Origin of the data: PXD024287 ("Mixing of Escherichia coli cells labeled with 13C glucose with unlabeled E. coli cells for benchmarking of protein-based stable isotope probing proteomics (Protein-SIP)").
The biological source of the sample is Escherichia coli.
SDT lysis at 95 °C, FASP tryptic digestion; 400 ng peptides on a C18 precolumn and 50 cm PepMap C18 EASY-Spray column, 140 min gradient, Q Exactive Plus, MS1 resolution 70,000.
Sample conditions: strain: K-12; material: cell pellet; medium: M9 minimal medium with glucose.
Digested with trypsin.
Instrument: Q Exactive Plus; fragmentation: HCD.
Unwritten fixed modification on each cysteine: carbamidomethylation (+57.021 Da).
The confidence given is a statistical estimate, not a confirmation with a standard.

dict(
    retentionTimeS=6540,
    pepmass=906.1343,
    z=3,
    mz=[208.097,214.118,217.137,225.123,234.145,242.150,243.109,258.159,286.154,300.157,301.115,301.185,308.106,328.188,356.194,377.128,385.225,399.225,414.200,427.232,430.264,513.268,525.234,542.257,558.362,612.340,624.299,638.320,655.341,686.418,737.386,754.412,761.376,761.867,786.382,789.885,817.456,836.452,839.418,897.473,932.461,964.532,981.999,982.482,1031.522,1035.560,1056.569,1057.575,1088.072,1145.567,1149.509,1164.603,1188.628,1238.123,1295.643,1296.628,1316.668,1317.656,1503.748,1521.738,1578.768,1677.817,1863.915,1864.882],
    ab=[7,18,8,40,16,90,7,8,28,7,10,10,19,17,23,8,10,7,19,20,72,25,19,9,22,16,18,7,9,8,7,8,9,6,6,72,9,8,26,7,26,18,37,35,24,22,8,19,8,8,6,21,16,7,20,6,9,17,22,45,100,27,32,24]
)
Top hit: LQNADLVVWVGPEMEAFMQKPVSK (99%)
Modifications: none
Chemical formula: C123H194N30O35S2
Error: +1.7 ppm
Intensity explained: 78%
Bond coverage: 19 of 23
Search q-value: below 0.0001
Protein: High-affinity zinc uptake system protein ZnuA (znuA, P39172)
Observed mass: 2715.381 Da
Order taken from the database: L1-Q2, P12-E13, P21-V22, S23-K24
What each peak is: 225.123: b2-NH3, 234.145: y2, 242.150: b2, 243.109: int QN, 258.159: int VW-CO, 286.154: int VW, 300.157: int ADL, 301.115: int NAD, 328.188: int DLV, 356.194: b3, 385.225: int VVW, 399.225: int ADLV, 414.200: int NADL, 427.232: b4, 430.264: y4, 525.234: b5-NH3, 542.257: b5, 558.362: y5, 638.320: b6-NH3, 655.341: b6, 686.418: y6, 737.386: b7-NH3, 754.412: b7, 761.376: y13^2, 789.885: y14^2, 817.456: y7, 836.452: b8-NH3, 839.418: y15^2, 932.461: y16^2, 964.532: y8, 981.999: y17^2, 1031.522: y18^2, 1035.560: y9, 1088.072: y19^2, 1145.567: y20^2, 1164.603: y10, 1238.123: y22^2, 1295.643: y11, 1503.748: y13-H2O, 1521.738: y13, 1578.768: y14, 1677.817: y15, 1863.915: y16